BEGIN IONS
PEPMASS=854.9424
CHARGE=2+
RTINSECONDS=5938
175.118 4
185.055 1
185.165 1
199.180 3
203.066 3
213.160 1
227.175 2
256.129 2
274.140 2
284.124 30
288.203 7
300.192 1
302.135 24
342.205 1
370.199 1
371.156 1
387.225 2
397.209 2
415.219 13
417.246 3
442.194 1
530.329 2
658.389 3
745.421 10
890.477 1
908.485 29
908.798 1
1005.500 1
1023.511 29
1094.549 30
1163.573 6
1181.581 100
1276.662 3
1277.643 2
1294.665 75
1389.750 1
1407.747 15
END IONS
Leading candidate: DSVILSADYSQIELR 99%
Modified residues: none
Elemental formula: C74H121N19O27
Calculated mass: 1707.8679 Da
Error: +1.4 ppm
Intensity explained: 98%
Cleavages seen: 13 of 14
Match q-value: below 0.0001
Measured neutral mass: 1707.870 Da
Residues whose order the peaks leave open: D1-S2
Labelled peaks:
ion	m/z
y10+	1181.581
y11+	1294.665
b3-H2O+	284.124
y9+	1094.549
y8+	1023.511
y7+	908.485
b3+	302.135
y12+	1407.747
b4+	415.219
y6+	745.421
y2+	288.203
y10-H2O+	1163.573
y1+	175.118
b2+	203.066
y3+	417.246
IL-CO internal	199.180
y11-H2O+	1276.662
y5+	658.389
y4+	530.329
b4-H2O+	397.209
IL internal	227.175
y11-NH3+	1277.643
a4+	387.225
a3+	274.140
y8-H2O+	1005.500
y12-H2O+	1389.750
VI internal	213.160
VI-CO internal	185.165
SVI internal	300.192
y7-H2O+	890.477
b2-H2O+	185.055

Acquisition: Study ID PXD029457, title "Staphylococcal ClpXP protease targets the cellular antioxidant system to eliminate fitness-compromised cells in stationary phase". The specimen is from Staphylococcus aureus. Peptides were generated by digestion with trypsin. The measurements were made on Orbitrap Fusion Lumos.